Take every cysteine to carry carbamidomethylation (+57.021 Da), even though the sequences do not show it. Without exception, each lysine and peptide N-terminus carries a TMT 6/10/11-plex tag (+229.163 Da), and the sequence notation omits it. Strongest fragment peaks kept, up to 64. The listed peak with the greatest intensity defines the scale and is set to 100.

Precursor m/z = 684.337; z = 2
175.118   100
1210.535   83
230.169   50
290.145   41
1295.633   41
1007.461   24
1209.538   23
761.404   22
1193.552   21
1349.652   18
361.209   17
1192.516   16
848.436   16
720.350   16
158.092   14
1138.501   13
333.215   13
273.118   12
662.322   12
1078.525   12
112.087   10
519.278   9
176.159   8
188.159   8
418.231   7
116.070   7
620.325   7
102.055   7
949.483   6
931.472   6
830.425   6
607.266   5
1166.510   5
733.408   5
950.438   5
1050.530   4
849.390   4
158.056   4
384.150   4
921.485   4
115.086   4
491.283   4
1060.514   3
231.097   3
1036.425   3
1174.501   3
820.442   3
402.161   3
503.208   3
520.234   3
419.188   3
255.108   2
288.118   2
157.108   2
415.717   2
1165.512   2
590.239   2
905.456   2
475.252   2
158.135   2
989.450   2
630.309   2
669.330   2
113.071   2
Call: MGTELSTEDR
Assignment confidence: 99%
Formula: C52[13C]4H95N14[15N]O22S
Explained intensity: 63%
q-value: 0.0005
Taxon: Nematostella vectensis
Order not shown by the fragments: none
Marked peaks:
175.118   100 = y1
1210.535   83 = unknown
230.169   50 = intact tag
290.145   41 = y2
1295.633   41 = unknown
1007.461   24 = y9
1209.538   23 = unknown
761.404   22 = b5
1193.552   21 = b9
1349.652   18 = unknown
361.209   17 = b1
1192.516   16 = unknown
848.436   16 = b6
720.350   16 = y6
158.092   14 = y1-NH3
1138.501   13 = unknown
333.215   13 = a1
273.118   12 = y2-NH3
662.322   12 = unknown
1078.525   12 = b8
112.087   10 = imm. R-NH3
519.278   9 = b3
176.159   8 = unknown
188.159   8 = unknown
418.231   7 = b2
116.070   7 = unknown
620.325   7 = unknown
102.055   7 = imm. E
949.483   6 = b7
931.472   6 = b7-H2O
830.425   6 = b6-H2O
607.266   5 = y5
1166.510   5 = unknown
733.408   5 = a5
950.438   5 = y8
1050.530   4 = a8
849.390   4 = y7
158.056   4 = unknown
384.150   4 = unknown
921.485   4 = a7
115.086   4 = unknown
491.283   4 = a3
1060.514   3 = b8-H2O
231.097   3 = internal TE
1036.425   3 = unknown
1174.501   3 = unknown
820.442   3 = a6
402.161   3 = y3-NH3
503.208   3 = y4-NH3
520.234   3 = y4
419.188   3 = y3
255.108   2 = unknown
288.118   2 = internal GTE
157.108   2 = y1-H2O
415.717   2 = unknown
1165.512   2 = unknown
590.239   2 = y5-NH3
905.456   2 = unknown
475.252   2 = unknown
158.135   2 = unknown
989.450   2 = y9-H2O
630.309   2 = b4-H2O
669.330   2 = unknown
113.071   2 = unknown

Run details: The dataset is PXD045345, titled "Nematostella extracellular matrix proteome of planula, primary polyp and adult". Organism(s): Nematostella vectensis. Conditions of this sample: material: decellularized mesoglea (extracellular matrix). Protease for the digest: trypsin. The spectra were recorded on Q Exactive.